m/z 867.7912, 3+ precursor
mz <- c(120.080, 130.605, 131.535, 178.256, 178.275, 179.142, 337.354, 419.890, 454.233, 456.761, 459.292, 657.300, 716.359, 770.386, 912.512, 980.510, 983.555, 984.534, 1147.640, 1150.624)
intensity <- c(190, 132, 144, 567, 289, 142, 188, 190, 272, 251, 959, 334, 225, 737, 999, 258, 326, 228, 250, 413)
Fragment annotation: [(120.08, "Imm-F"), (456.76, "y8^2+"), (459.29, "y4"), (657.30, "b6"), (770.39, "b7"), (912.51, "y8"), (980.51, "b9"), (983.56, "y9"), (1150.62, "b11")]
Plausible peptides: {"LSDGHFIPILGFGTYAPQEVPKSK": "probable"}
Elemental formula: C122H185N29O34
Calculated mass: 2600.3639 Da
Precursor mass error: -4.6 ppm
Backbone bonds with an ion: 7 of 23
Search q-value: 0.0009
Protein: Estradiol 17 beta-dehydrogenase 5 (Akr1c6, P70694)
Location: 10-33
Measured neutral mass: 2600.352 Da
Order taken from the database: L1-F6, P8-I9, L10-G11, F12-Y15, P17-V20, P21-K24

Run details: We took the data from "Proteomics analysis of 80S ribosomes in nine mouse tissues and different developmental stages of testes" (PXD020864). The origin of the sample is Mus musculus. Sample details: material: liver; time: adult; extract: 80S ribosome (monosome) proteins. Proteins were cut into peptides with trypsin. Fragment spectra were generated by HCD and measured on Orbitrap Fusion Lumos.